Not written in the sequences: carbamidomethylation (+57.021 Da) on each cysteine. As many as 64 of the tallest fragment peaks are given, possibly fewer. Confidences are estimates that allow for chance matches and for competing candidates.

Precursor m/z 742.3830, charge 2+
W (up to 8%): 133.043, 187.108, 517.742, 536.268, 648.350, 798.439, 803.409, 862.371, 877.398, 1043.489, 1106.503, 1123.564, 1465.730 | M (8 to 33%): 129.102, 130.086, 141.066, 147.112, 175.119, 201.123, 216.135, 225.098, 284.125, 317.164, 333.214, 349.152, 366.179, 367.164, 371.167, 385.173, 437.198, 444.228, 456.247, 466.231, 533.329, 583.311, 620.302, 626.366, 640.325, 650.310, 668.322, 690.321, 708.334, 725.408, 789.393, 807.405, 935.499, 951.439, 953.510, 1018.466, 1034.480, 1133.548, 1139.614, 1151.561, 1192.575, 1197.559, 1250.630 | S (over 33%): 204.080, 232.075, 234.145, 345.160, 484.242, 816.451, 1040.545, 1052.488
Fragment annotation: 129.102: y1-H2O; 130.086: y1-NH3; 133.043: a1; 147.112: y1; 187.108: VS internal; 201.123: TV internal; 204.080: a2; 216.135: y2-H2O; 225.098: SH internal; 232.075: b2; 234.145: y2; 284.125: PAD internal; 317.164: a3; 333.214: y3; 345.160: b3; 385.173: PADT internal; 444.228: b4; 484.242: PADTV internal; 517.742: b10-H2O++; 533.329: y5; 583.311: PADTVV internal; 640.325: a6; 648.350: y6; 650.310: b6-H2O; 668.322: b6; 798.439: y8-H2O; 816.451: y8; 935.499: y9-H2O; 951.439: b9; 953.510: y9; 1034.480: b10-H2O; 1040.545: y10; 1052.488: b10; 1123.564: a11; 1133.548: b11-H2O; 1139.614: y11; 1151.561: b11; 1250.630: b12
Best match: CAIVSHPADTVVSK
How sure: 99%
Close rivals: n/a
Modified residues: only the fixed ones
Elemental formula: C63H106N18O21S
Calculated monoisotopic mass: 1482.7501 Da
Precursor mass error: +0.9 ppm
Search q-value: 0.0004
Specificity: one end was not made by the enzyme

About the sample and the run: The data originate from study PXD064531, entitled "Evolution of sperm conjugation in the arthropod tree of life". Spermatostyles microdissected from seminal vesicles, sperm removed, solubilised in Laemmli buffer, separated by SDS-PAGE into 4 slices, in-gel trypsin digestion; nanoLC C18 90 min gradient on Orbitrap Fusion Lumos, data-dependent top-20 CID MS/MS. Conditions of this sample: organism: Cuerna striata; material: spermatostyles (pooled from several males); extract: SDS-PAGE gel slice, in-gel tryptic digest; fraction: gel slice 3. The peptides come from proteins digested with trypsin. Acquired on Orbitrap Fusion Lumos.